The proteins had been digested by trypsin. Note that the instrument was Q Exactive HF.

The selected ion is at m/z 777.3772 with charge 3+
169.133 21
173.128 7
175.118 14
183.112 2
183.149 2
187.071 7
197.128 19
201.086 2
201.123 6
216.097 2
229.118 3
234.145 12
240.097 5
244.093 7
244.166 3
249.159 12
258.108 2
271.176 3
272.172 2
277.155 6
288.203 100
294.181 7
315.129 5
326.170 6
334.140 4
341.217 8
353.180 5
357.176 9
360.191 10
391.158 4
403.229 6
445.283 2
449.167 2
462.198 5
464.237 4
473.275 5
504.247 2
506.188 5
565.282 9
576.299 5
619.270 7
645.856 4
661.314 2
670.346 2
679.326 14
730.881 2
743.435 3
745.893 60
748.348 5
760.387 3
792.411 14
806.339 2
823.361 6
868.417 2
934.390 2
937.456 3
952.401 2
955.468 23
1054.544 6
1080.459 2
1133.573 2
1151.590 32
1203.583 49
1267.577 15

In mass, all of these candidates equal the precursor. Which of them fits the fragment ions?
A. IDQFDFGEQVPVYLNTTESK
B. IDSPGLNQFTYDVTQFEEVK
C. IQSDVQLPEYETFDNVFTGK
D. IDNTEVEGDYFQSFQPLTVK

Answer: A

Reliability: 99%
Identified fragments: [(201.123, "a2"), (229.118, "b2"), (234.145, "y2"), (315.129, "int(GEQ)"), (334.140, "int(FGE)"), (357.176, "b3"), (360.191, "int(PVY)"), (391.158, "int(DQF)"), (449.167, "int(DFGE)"), (462.198, "int(FGEQ)"), (464.237, "y4"), (473.275, "int(PVYL)"), (504.247, "b4"), (506.188, "int(DQFD)"), (565.282, "y5"), (576.299, "y10++"), (619.270, "b5"), (661.314, "y6-H2O"), (679.326, "y6"), (792.411, "y7"), (806.339, "b7-NH3"), (823.361, "b7"), (934.390, "b8-H2O"), (937.456, "y8-H2O"), (952.401, "b8"), (955.468, "y8"), (1054.544, "y9"), (1080.459, "b9"), (1133.573, "y10-H2O"), (1151.590, "y10")]